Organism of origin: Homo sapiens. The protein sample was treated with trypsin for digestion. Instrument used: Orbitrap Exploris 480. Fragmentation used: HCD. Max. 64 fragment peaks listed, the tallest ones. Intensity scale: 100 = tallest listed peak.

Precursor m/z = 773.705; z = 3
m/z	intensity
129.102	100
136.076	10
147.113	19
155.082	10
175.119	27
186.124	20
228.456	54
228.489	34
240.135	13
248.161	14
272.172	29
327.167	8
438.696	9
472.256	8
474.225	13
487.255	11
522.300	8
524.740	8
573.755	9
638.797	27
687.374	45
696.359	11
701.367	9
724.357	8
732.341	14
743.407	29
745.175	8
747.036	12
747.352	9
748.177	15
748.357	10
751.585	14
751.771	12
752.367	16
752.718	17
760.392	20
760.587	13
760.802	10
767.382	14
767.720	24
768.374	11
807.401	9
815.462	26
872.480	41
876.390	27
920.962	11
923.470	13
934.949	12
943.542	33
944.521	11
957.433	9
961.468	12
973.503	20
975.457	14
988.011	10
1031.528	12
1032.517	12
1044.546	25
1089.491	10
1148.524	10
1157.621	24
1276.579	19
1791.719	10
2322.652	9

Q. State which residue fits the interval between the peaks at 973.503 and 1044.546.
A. Delta = 71.043; match: alanine (A) (residue mass 71.037).

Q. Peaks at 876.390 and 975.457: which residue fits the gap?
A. The spacing comes out at 99.067. That corresponds to valine (V), residue mass 99.068.

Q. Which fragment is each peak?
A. 175.12 is y1, 272.17 is y2, 438.70 is b8²⁺, 487.26 is y8²⁺, 573.76 is b11²⁺, 743.41 is y6, 747.35 is b7, 752.37 is parent-CH4SO³⁺, 876.39 is b8, 957.43 is b9-H2O, 973.50 is y8, 975.46 is b9, 1044.55 is y9, 1089.49 is b10

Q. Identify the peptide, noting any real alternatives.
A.
  GM[Oxidation]SRLGEEVNGEATESQQKPR (99%)

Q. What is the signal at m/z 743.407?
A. The peak at m/z 743.407 belongs to y6, i.e. the last 6 residues (SQQKPR), charge 1+.

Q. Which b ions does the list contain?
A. b7, b8, b9, b10 and b11.